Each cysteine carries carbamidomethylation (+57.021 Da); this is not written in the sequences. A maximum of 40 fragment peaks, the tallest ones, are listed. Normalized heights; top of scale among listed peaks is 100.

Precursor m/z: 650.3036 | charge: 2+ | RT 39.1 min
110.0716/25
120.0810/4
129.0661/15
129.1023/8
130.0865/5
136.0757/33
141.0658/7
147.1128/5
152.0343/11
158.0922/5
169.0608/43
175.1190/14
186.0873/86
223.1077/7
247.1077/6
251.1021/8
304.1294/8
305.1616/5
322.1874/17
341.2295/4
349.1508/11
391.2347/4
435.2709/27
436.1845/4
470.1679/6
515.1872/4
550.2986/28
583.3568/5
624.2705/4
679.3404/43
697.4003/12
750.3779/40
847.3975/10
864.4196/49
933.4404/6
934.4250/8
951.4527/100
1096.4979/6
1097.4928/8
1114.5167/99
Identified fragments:
- 175.1190: y1
- 322.1874: y2
- 435.2709: y3
- 550.2986: y4
- 679.3404: y5
- 750.3779: y6
- 864.4196: y7
- 951.4527: y8
- 1114.5167: y9
- 186.0873: b2
- 349.1508: b3
- 436.1845: b4
- 305.1616: y2-NH3
- 847.3975: y7-NH3
- 933.4404: y8-H2O
- 934.4250: y8-NH3
- 1096.4979: y9-H2O
- 1097.4928: y9-NH3
- 169.0608: b2-NH3
- 158.0922: a2
- 223.1077: int(YS-CO)
- 251.1021: int(YS)
- 120.0810: imm(F)
- 136.0757: imm(Y)
Proposed sequence: GQYSNAEDIFR, probability 0.99
Formula: C56H82N16O20
Precursor error: +2.7 ppm
Intensity explained: 84%
Measured neutral mass: 1298.593 Da

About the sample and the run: Origin (species): Homo sapiens. Fragmentation by HCD.